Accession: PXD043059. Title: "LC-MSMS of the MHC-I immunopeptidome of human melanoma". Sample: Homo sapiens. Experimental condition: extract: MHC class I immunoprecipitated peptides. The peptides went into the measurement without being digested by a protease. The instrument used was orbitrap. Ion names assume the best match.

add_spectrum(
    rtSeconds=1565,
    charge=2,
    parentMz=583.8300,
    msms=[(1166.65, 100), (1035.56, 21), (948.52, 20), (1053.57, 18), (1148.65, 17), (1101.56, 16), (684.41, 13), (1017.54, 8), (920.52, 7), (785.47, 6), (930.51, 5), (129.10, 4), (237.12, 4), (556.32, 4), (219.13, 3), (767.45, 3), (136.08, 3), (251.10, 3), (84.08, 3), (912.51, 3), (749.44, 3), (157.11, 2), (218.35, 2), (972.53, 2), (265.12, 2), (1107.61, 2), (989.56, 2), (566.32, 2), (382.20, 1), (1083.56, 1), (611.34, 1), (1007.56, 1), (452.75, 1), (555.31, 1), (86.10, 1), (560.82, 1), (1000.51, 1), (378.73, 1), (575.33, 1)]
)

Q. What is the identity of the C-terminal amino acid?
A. Leucine or isoleucine (L/I).

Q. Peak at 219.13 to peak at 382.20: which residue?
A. Difference 163.07, in line with tyrosine (Y) (residue mass 163.06).

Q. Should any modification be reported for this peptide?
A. None to report.

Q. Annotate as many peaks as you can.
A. 219.13 (y2), 382.20 (y3), 611.34 (y5), 556.32 (b5), 684.41 (b6), 785.47 (b7), 948.52 (b8), 1035.56 (b9), 767.45 (b7-H2O), 930.51 (b8-H2O), 1017.54 (b9-H2O), 1007.56 (a9), 1166.65 (p), 84.08 (Imm-K-NH3), 86.10 (Imm-L/I), 136.08 (Imm-Y)

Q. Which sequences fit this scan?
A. RPSSKKTYSL
Estimated confidence: high, 99%

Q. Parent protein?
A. Kinesin-like protein KIF20B (KIF20B, Q96Q89), residues 1701 to 1710.